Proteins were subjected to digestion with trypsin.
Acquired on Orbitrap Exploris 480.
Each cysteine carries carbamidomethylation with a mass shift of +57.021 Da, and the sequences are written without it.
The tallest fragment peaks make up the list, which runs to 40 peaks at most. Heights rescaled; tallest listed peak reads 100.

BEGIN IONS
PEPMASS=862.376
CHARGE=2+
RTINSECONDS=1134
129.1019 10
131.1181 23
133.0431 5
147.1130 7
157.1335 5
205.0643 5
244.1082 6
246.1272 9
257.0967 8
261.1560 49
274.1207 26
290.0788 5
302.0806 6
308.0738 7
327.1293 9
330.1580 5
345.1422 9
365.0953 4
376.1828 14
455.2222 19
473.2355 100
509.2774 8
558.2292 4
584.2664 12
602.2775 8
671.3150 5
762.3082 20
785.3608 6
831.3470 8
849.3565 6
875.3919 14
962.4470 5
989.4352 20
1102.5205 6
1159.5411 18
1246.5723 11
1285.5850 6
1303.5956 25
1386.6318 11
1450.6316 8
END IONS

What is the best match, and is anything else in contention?
LCM(+15.99)GSGLNLCEPN(+0.98)NK - 95%

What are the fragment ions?
y1 = 147.1130, y2 = 261.1560, y3 = 376.1828, y4 = 473.2355, y5 = 602.2775, y6 = 762.3082, y7 = 875.3919, y8 = 989.4352, y9 = 1102.5205, y10 = 1159.5411, y11 = 1246.5723, y12 = 1303.5956, y13 = 1450.6316, b2 = 274.1207, b8 = 849.3565, b9 = 962.4470, y1-H2O = 129.1019, y4-H2O = 455.2222, y5-H2O = 584.2664, y12-H2O = 1285.5850, y13-CH4SO = 1386.6318, b7-CH4SO = 671.3150, b8-CH4SO = 785.3608, b8-H2O = 831.3470, a2 = 246.1272, internal M(+15.99)G = 205.0643, internal CE = 290.0788, internal CM(+15.99) = 308.0738, internal PN(+0.98)N = 327.1293, internal CM(+15.99)G = 365.0953, imm. C(cam) = 133.0431

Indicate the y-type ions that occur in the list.
y1, y2, y3, y4, y5, y6, y7, y8, y9, y10, y11, y12 and y13.